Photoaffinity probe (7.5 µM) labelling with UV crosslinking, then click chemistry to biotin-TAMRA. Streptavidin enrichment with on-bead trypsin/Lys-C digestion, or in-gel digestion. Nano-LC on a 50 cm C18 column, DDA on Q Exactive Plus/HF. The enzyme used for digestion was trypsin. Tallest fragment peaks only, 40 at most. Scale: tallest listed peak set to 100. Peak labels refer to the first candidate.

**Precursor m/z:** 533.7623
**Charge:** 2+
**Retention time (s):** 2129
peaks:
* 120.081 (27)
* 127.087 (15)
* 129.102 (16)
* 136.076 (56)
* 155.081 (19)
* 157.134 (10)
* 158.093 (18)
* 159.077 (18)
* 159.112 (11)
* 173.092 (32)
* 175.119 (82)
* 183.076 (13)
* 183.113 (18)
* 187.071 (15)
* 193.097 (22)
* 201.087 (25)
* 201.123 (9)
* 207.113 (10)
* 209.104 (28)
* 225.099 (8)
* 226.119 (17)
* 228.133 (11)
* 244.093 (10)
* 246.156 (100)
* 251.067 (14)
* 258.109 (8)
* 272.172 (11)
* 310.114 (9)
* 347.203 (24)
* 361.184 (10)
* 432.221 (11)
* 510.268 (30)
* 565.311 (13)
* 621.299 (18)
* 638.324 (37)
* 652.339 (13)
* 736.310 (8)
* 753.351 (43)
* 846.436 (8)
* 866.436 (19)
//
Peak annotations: y1+ +R 175.12; y2+ +A 246.16; y3+ +T 347.20; y4+ +Y 510.27; y5+ +Q 638.32; y6+ +D 753.35; y7+ +L 866.44; b2+ +EA 201.09; y1-NH3+ 158.09; y5-NH3+ 621.30; b2-H2O+ 183.08; a2+ 173.09; int DQ 244.09; Y immonium 136.08
Ranking:
  EALDQYTAR	confident, 99%
Modified residues: none; Chemical formula: C45H71N13O17; Calculated mass: 1065.5091 Da; Mass error: +0.9 ppm; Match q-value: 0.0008; From protein: cysteine--tRNA ligase (PTSG_11977, F2U4J9); Observed mass: 1065.510 Da; Order taken from the database: E1-A2